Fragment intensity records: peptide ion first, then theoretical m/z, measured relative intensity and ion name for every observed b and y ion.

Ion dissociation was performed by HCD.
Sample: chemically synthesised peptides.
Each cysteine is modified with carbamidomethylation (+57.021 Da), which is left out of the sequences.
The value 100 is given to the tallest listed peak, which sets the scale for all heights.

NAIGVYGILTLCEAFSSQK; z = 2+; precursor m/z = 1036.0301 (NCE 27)
186.087,26 "b2"; 299.171,43 "b3";
356.193,28 "b4"; 449.235,12 "y4";
455.261,23 "b5"; 596.304,9 "y5";
788.430,11 "b8"; 796.384,10 "y7";
956.414,46 "y8"; 1069.498,29 "y9";
1170.546,55 "y10"; 1283.630,100 "y11";
1396.714,20 "y12"; 1453.736,96 "y13";
1616.799,95 "y14"; 1715.867,8 "y15";
1772.889,39 "y16"

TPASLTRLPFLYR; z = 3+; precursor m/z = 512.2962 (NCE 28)
175.119,5 "y1"; 199.108,17 "b2";
270.145,6 "b3"; 357.177,3 "b4";
364.208,3 "b7^2"; 420.751,2 "b8^2";
533.314,13 "y8^2"; 589.856,15 "y9^2";
598.335,3 "y4"; 633.372,65 "y10^2";
668.890,100 "y11^2"; 695.388,8 "y5";
717.417,33 "y12^2"

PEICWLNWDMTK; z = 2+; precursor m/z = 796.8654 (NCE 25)
147.113,12 "y1"; 227.103,100 "b2";
248.160,20 "y2"; 340.187,46 "b3";
379.201,18 "y3"; 494.228,17 "y4";
500.217,27 "b4"; 627.276,9 "y9^2";
680.307,19 "y5"; 683.818,10 "y10^2";
686.297,20 "b5"; 794.350,59 "y6";
799.381,21 "b6"; 907.434,49 "y7";
913.424,8 "b7"; 1093.514,65 "y8";
1099.503,3 "b8"; 1214.530,14 "b9";
1253.544,83 "y9"; 1366.628,65 "y10";
1446.618,4 "b11"; 1495.671,18 "y11"

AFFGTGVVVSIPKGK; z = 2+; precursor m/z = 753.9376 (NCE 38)
147.113,2 "y1"; 204.134,19 "y2";
219.113,21 "b2"; 332.229,9 "y3";
364.737,1 "y7^2"; 366.181,2 "b3";
423.203,1 "b4"; 429.282,100 "y4";
492.316,1 "y10^2"; 524.250,1 "b5";
542.366,6 "y5"; 581.272,1 "b6";
629.398,11 "y6"; 680.340,1 "b7";
728.466,9 "y7"; 779.409,1 "b8";
827.535,9 "y8"; 926.603,1 "y9";
983.625,4 "y10"; 1084.672,2 "y11";
1141.694,4 "y12"; 1288.762,1 "y13"

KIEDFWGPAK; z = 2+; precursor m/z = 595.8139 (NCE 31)
147.113,14 "y1"; 218.150,4 "y2";
242.186,10 "b2"; 315.203,25 "y3";
371.229,5 "b3"; 372.224,44 "y4";
438.716,1 "b7^2"; 486.256,8 "b4";
531.766,1 "y9^2"; 558.303,17 "y5";
633.324,3 "b5"; 705.372,27 "y6";
819.404,5 "b6"; 820.399,24 "y7";
876.425,13 "b7"; 949.441,100 "y8";
973.478,1 "b8"; 1044.515,9 "b9";
1062.526,57 "y9"

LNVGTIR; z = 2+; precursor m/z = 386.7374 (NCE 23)
175.119,8 "y1"; 228.134,94 "b2";
273.174,2 "y5^2"; 288.203,6 "y2";
327.203,14 "b3"; 330.195,12 "y6^2";
389.251,19 "y3"; 446.272,100 "y4";
545.341,97 "y5"; 659.383,45 "y6"

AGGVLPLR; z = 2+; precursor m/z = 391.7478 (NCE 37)
129.066,28 "b2"; 175.119,60 "y1";
186.087,30 "b3"; 249.674,2 "y4^2";
285.156,5 "b4"; 288.203,7 "y2";
299.208,2 "y5^2"; 385.256,100 "y3";
495.293,1 "b6"; 498.340,70 "y4";
597.408,7 "y5"; 654.430,18 "y6";
711.451,26 "y7"

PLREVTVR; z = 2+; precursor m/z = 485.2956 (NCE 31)
175.119,100 "y1"; 211.144,8 "b2";
375.235,7 "y3"; 380.227,8 "y6^2";
474.303,10 "y4"; 603.346,31 "y5";
696.404,25 "b6"; 795.472,25 "b7"

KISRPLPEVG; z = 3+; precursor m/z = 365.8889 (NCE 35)
175.108,25 "y2"; 242.186,5 "b2";
243.163,4 "b4^2"; 291.690,15 "b5^2";
348.232,100 "b6^2"; 396.758,55 "b7^2";
401.203,1 "y4"; 461.279,42 "b8^2";
485.319,11 "b4"; 510.814,1 "b9^2";
582.372,7 "b5"; 695.456,30 "b6";
792.509,1 "b7"; 921.552,21 "b8"